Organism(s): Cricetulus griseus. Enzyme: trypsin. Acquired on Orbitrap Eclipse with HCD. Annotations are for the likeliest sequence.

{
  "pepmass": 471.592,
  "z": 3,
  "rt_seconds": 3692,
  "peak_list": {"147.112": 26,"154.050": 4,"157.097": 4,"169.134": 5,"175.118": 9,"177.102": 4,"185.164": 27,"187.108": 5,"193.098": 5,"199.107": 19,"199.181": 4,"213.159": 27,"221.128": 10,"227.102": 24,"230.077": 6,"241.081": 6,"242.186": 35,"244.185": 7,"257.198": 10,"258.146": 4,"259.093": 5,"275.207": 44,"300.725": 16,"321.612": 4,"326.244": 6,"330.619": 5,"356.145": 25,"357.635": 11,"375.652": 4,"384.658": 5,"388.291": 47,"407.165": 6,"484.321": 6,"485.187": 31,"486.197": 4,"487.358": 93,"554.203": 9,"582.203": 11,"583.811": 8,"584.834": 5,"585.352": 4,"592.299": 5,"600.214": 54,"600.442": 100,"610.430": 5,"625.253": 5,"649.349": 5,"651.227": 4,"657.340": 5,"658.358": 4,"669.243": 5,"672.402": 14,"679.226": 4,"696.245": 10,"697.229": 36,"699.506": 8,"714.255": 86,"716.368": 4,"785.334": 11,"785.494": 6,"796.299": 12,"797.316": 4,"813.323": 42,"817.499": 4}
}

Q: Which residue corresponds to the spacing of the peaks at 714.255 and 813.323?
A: With a residue mass of 99.068, valine (V) matches the gap of 99.068.

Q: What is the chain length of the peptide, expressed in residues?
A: Residue count: 12.

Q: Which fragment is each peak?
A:
147.112	y1
275.207	y2
388.291	y3
487.358	y4
244.185	y4++
600.442	y5
300.725	y5++
699.506	y6
658.358	y11++
227.102	b2
356.145	b3
485.187	b4
600.214	b5
714.255	b6
813.323	b7
257.198	y2-H2O
584.834	y10-H2O++
649.349	y11-H2O++
582.203	b5-H2O
696.245	b6-H2O
697.229	b6-NH3
796.299	b7-NH3
199.107	a2
785.334	a7
185.164	int(VL-CO)
213.159	int(VL)
230.077	int(DN)
241.081	int(EE-H2O)
242.186	int(LK)
259.093	int(EE)
326.244	int(LVL)

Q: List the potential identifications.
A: PEEEDNVLVLKK
Conf.: 99%

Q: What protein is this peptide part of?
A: Protein disulfide-isomerase (P4HB, Q8R4U2), residues 22 to 33; it is shared, with other genes numbering 2.

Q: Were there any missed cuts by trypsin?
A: Cleavage was missed after K11, for a total of 1.